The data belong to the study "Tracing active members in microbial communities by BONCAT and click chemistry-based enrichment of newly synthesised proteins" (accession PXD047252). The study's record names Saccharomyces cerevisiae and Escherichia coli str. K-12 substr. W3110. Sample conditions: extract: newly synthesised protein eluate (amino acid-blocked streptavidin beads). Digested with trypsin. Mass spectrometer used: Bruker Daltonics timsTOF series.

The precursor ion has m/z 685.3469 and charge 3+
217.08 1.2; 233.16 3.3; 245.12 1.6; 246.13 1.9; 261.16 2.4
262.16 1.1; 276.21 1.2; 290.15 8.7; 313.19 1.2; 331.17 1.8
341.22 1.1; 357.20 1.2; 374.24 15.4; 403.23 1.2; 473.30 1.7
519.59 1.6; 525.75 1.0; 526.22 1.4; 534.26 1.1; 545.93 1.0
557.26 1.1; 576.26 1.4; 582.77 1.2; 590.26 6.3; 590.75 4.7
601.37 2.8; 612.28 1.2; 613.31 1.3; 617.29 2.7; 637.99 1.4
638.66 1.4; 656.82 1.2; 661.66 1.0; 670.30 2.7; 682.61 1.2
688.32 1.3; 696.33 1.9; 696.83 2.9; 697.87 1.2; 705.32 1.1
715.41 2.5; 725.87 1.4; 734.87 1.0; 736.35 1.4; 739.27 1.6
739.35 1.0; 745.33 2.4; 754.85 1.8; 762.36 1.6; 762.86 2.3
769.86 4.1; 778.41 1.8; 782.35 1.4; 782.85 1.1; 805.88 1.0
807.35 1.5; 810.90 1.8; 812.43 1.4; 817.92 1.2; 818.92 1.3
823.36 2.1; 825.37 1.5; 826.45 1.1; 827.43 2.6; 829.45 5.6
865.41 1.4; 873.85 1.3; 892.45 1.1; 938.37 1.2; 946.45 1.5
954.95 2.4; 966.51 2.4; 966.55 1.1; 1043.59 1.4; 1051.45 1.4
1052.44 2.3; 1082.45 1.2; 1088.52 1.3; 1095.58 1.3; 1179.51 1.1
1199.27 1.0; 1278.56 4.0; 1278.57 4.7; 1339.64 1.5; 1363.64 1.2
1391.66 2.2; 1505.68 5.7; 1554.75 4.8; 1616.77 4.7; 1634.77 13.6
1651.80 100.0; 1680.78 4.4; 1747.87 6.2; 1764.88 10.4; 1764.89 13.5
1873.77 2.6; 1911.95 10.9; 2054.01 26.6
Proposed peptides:
1. AAFIPSKDEEHNNQVLNK, probability 99%
Modified residues: none | Molecular formula: C89H140N26O30 | Calculated monoisotopic mass: 2053.0229 Da | Intensity explained: 62% | Cleavages seen: 12 of 17 | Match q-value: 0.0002 | Specificity: one end was not made by the enzyme | Order taken from the database: S6-K7, D8-E10, Q14-V15, N17-K18
Ion assignments:
| m/z | ion |
|---|---|
| 261.16 | y2+ +NK |
| 374.24 | y3+ +L |
| 601.37 | y5+ +QV |
| 829.45 | y7+ +NN |
| 966.51 | y8+ +H |
| 1554.75 | y13+ |
| 1651.80 | y14+ +P |
| 1764.89 | y15+ +I |
| 1911.95 | y16+ +F |
| 661.66 | y17+++ +A |
| 290.15 | b3+ +AAF |
| 403.23 | b4+ +I |
| 715.41 | b7+ +PSK |
| 1088.52 | b10+ +DEE |
| 613.31 | b11++ +H |
| 1339.64 | b12+ +N |
| 670.30 | b12++ |
| 1680.78 | b15+ +NQV |
| 1634.77 | y14-NH3+ |
| 1747.87 | y15-NH3+ |
| 812.43 | b8-H2O+ |
| 782.35 | b14-H2O++ |
| 782.85 | b14-NH3++ |
| 262.16 | a3+ |
| 2054.01 | p+ |
| 313.19 | int. PSK |
| 557.26 | int. PSKDE |